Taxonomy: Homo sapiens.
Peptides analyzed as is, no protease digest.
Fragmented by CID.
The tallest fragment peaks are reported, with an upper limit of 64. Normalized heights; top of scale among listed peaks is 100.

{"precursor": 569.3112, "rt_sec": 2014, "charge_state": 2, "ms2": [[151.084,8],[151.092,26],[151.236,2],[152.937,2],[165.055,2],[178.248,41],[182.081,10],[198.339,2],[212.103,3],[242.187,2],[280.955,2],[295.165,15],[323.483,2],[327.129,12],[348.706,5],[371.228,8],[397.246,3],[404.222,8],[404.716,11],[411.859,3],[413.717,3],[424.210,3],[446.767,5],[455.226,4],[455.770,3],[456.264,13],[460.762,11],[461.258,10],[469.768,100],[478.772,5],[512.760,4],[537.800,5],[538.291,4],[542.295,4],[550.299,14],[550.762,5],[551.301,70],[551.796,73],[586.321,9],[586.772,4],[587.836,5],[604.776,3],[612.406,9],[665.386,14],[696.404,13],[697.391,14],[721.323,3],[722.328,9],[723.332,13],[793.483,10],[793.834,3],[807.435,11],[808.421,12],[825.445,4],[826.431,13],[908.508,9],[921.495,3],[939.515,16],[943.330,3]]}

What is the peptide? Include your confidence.
QTDKLKELY (confidence 0.99)

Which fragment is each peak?
- 469.768: b8-H2O++
- 939.515: b8-NH3
- 295.165: y2
- 697.391: b6-NH3
- 665.386: y5
- 696.404: b6-H2O
- 826.431: b7-NH3
- 327.129: b3-H2O
- 793.483: y6
- 182.081: y1
- 908.508: y7
- 586.321: b5
- 371.228: internal LKE
- 478.772: b8++
- 348.706: b6-H2O++
- 825.445: b7-H2O
- 455.226: b4-H2O
- 413.717: b7-NH3++
- 397.246: y6++
- 424.210: y3
- 212.103: b2-H2O

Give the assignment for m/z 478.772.
The peak at m/z 478.772 is b8++: the first 8 residues (QTDKLKEL), charge 2+.

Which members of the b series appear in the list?
b5 and b8.

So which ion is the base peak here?
The peak at m/z 469.768 is b8-H2O++: the first 8 residues (QTDKLKEL), charge 2+ after loss of water.

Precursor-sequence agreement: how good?
+0.1 ppm, based on a calculated m/z of 569.3111.